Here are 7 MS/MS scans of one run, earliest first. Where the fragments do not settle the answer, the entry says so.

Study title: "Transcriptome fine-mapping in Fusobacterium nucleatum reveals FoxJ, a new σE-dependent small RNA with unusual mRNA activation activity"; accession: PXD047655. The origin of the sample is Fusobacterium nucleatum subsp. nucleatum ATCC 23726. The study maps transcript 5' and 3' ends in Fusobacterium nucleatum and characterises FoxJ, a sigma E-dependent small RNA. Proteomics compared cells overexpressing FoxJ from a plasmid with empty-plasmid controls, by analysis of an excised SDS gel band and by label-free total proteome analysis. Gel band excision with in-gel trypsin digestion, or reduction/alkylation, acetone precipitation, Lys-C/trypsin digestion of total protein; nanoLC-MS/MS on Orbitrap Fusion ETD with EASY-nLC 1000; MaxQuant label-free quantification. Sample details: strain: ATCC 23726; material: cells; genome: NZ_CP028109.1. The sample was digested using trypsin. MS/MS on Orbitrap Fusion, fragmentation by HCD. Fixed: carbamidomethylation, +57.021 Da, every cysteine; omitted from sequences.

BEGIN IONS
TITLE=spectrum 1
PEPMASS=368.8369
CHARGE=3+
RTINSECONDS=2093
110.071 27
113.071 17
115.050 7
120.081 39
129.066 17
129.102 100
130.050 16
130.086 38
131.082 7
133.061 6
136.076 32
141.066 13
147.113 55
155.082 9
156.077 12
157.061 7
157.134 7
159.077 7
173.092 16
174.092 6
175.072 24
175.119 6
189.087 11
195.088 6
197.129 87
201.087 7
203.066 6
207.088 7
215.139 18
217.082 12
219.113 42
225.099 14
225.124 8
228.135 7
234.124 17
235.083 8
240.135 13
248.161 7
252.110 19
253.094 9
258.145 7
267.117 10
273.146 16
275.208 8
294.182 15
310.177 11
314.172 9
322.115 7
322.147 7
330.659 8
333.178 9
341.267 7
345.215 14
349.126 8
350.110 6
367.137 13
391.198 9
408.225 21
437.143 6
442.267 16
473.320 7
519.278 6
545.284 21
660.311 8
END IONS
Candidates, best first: {"ELDSDHNFK": "99%"}
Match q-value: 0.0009; Residues whose order the peaks leave open: E1-S4
Ion assignments: 147.11: y1 +K, 294.18: y2 +F, 408.23: y3 +N, 545.28: y4 +H, 273.15: y4^2+, 660.31: y5 +D, 330.66: y5^2+, 129.10: y1-H2O, 130.09: y1-NH3, 391.20: y3-NH3, 322.15: y5-NH3^2+, 225.12: b2-H2O, 215.14: a2, 367.14: int. DHN, 110.07: Imm-H, 120.08: Imm-F

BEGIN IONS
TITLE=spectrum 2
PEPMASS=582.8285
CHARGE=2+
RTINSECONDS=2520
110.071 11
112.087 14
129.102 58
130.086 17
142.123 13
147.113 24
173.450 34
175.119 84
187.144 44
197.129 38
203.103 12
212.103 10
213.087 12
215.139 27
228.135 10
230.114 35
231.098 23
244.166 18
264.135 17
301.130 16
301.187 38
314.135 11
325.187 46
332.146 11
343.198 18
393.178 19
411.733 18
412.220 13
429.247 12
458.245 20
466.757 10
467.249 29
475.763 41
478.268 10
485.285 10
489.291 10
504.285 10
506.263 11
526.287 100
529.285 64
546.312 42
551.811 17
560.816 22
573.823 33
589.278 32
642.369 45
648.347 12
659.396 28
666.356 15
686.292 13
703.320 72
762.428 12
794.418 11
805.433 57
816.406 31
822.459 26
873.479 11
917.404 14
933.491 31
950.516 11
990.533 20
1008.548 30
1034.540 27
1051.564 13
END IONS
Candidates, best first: {"ITQYLGTGRR": "99%"}
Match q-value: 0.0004; Protein's organism: Fusobacterium nucleatum; Residues whose order the peaks leave open: T7-R9
Ion assignments: 175.12: y1 +R, 489.29: y4 +TGR, 546.31: y5 +G, 659.40: y6 +L, 822.46: y7 +Y, 411.73: y7^2+, 950.52: y8 +Q, 475.76: y8^2+, 1051.56: y9 +T, 526.29: y9^2+, 215.14: b2 +IT, 343.20: b3 +Q, 506.26: b4 +Y, 990.53: b9, 529.29: y5-NH3, 642.37: y6-NH3, 805.43: y7-NH3, 933.49: y8-NH3, 466.76: y8-H2O^2+, 467.25: y8-NH3^2+, 1034.54: y9-NH3, 197.13: b2-H2O, 325.19: b3-H2O, 187.14: a2, 478.27: a4, 573.82: precursor-H2O^2+, 212.10: int. TQ-H2O, 230.11: int. TQ, 393.18: int. TQY, 112.09: Imm-R-NH3
Likely co-fragmented peptide: LKTETETEINCQGPK [z=3] - 147.11: y1, 244.17: y2, 301.19: y3, 429.25: y4, 589.28: y5, 703.32: y6, 816.41: y7

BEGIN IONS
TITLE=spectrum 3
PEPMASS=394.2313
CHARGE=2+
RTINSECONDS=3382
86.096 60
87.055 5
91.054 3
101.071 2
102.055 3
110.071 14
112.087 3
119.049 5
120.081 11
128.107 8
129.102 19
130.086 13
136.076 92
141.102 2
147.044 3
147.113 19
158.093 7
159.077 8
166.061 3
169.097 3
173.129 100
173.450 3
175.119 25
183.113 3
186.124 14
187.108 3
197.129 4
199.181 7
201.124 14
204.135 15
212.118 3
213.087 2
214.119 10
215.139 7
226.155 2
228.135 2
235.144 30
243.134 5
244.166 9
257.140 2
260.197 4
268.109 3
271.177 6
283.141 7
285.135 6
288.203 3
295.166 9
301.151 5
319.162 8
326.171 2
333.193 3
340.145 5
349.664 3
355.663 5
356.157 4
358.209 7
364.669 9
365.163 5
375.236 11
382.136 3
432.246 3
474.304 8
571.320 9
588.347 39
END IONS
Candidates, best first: {"ILELDGK": "65%", "IIEIDGK": "30%"}
Ion assignments (best match): 147.11: y1 +K, 204.14: y2 +G, 319.16: y3 +D, 432.25: y4 +L, 129.10: y1-H2O, 130.09: y1-NH3, 186.12: y2-H2O, 187.11: y2-NH3, 301.15: y3-H2O, 199.18: a2, 86.10: Imm-L/I, 102.06: Imm-E

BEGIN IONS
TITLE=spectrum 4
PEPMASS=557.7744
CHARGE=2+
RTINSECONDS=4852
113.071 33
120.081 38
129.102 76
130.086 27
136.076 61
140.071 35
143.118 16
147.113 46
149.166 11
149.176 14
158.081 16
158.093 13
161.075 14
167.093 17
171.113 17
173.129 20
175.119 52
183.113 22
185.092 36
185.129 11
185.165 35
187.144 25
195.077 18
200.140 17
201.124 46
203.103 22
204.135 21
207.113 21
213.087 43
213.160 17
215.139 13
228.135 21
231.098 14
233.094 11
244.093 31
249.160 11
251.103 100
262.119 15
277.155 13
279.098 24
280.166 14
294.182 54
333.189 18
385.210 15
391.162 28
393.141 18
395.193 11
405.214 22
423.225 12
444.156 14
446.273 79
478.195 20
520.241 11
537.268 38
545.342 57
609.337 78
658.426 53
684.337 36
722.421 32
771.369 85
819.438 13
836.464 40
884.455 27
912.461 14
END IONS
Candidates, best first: {"ETLSFNEFK": "99%"}
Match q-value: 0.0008; Protein's organism: Fusobacterium nucleatum; Residues whose order the peaks leave open: E1-T2
Ion assignments: 147.11: y1 +K, 294.18: y2 +F, 423.23: y3 +E, 537.27: y4 +N, 684.34: y5 +F, 771.37: y6 +S, 884.46: y7 +L, 231.10: b2 +ET, 129.10: y1-H2O, 130.09: y1-NH3, 277.16: y2-NH3, 405.21: y3-H2O, 520.24: y4-NH3, 213.09: b2-H2O, 203.10: a2, 391.16: int. FNE, 478.20: int. SFNE, 120.08: Imm-F

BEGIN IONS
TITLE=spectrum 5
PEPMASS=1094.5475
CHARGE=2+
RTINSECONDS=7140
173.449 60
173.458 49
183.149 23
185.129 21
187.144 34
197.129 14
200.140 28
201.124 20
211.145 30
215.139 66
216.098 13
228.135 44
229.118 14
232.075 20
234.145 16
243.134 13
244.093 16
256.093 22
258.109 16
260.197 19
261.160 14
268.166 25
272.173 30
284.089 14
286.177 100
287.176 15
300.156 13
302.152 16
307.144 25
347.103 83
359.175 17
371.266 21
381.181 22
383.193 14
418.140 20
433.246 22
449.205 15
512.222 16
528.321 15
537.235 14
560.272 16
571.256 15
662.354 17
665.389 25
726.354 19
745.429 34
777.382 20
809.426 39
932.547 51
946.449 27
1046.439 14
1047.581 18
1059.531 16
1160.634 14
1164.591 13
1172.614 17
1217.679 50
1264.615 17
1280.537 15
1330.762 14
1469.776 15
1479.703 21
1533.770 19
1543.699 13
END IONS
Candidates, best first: {"TLAIFVSQSGETIDTLMSM(ox)K": "85%"}
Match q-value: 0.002; Protein's organism: Fusobacterium nucleatum; Residues whose order the peaks leave open: T1-L2, I4-V6, S7-D14, T15-L16, S18-K20
Ion assignments: 381.18: y3 +SM(ox)K, 512.22: y4 +M, 726.35: y6 +TL, 1543.70: y14, 215.14: b2 +TL, 286.18: b3 +A, 662.35: y6-CH4SO, 777.38: y7-CH4SO, 1264.62: y12-CH4SO, 1479.70: y14-CH4SO, 197.13: b2-H2O, 268.17: b3-H2O, 528.32: b5-H2O, 187.14: a2

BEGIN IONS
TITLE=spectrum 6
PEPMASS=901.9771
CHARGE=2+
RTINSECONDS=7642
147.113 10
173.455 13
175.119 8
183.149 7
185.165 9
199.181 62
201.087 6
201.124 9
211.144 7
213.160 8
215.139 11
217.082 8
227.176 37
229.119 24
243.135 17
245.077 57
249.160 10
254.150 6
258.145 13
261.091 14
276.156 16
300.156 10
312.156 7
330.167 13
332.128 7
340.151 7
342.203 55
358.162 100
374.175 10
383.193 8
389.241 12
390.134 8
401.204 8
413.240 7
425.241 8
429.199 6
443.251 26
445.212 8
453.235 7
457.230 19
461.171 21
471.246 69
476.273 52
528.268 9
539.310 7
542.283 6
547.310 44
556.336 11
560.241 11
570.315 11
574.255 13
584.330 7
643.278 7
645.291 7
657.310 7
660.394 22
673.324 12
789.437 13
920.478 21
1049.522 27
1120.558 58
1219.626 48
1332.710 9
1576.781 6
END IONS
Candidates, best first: {"ILDEIVAEMEIASLEK": "99%"}
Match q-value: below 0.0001; Protein's organism: Fusobacterium nucleatum; Residues whose order the peaks leave open: none
Ion assignments: 147.11: y1 +K, 276.16: y2 +E, 389.24: y3 +L, 476.27: y4 +S, 547.31: y5 +A, 660.39: y6 +I, 789.44: y7 +E, 920.48: y8 +M, 1049.52: y9 +E, 1120.56: y10 +A, 1219.63: y11 +V, 1332.71: y12 +I, 1576.78: y14 +DE, 227.18: b2 +IL, 342.20: b3 +D, 471.25: b4 +E, 584.33: b5 +I, 258.15: y2-H2O, 453.24: b4-H2O, 199.18: a2, 443.25: a4, 556.34: a5, 185.17: int. IV-CO, 201.09: int. AE, 201.12: int. SL, 213.16: int. IV, 215.14: int. EI-CO, 217.08: int. DE-CO, 229.12: int. LD, 243.14: int. EI, 245.08: int. DE, 261.09: int. EM, 300.16: int. VAE, 312.16: int. SLE-H2O, 330.17: int. SLE, 332.13: int. AEM, 340.15: int. LDE-H2O, 358.16: int. LDE, 374.18: int. MEI, 390.13: int. EME, 401.20: int. EIAS, 413.24: int. EIVA, 445.21: int. MEIA, 457.23: int. DEIV, 461.17: int. AEME

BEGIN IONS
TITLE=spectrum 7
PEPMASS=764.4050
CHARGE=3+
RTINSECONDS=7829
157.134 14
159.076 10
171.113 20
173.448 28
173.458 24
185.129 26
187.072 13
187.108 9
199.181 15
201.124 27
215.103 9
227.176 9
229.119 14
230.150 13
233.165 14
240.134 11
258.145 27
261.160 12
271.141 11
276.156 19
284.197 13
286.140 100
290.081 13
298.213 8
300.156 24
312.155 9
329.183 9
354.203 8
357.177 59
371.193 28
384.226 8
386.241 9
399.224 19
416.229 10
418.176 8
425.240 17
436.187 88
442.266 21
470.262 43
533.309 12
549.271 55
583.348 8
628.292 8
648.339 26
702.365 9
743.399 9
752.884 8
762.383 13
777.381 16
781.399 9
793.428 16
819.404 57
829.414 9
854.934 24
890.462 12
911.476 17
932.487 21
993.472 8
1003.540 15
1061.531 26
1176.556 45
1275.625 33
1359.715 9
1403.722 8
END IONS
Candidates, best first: {"ADVALIFGTKVDELGNVICEK": "99%"}
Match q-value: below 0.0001; Protein's organism: Fusobacterium nucleatum; Residues whose order the peaks leave open: A1-D2, E20-K21
Ion assignments: 276.16: y2 +EK, 436.19: y3 +C, 549.27: y4 +I, 648.34: y5 +V, 762.38: y6 +N, 819.40: y7 +G, 932.49: y8 +L, 1061.53: y9 +E, 1176.56: y10 +D, 1275.63: y11 +V, 1403.72: y12 +K, 702.37: y12^2+, 752.88: y13^2+ +T, 781.40: y14^2+ +G, 854.93: y15^2+ +F, 911.48: y16^2+ +I, 1003.54: y18^2+ +AL, 187.07: b2 +AD, 286.14: b3 +V, 357.18: b4 +A, 470.26: b5 +L, 583.35: b6 +I, 1359.72: b13, 418.18: y3-H2O, 159.08: a2, 258.15: a3, 329.18: a4, 442.27: a5, 157.13: int. AL-CO, 171.11: int. VA, 185.13: int. AL, 187.11: int. DV-CO, 199.18: int. LI-CO, 215.10: int. DV, 227.18: int. LI, 230.15: int. TK, 233.17: int. IF-CO, 261.16: int. IF, 271.14: int. GNV, 284.20: int. VAL, 290.08: int. CE, 298.21: int. ALI, 300.16: int. ELG, 384.23: int. LGNV, 386.24: int. GTKV, 399.22: int. DVAL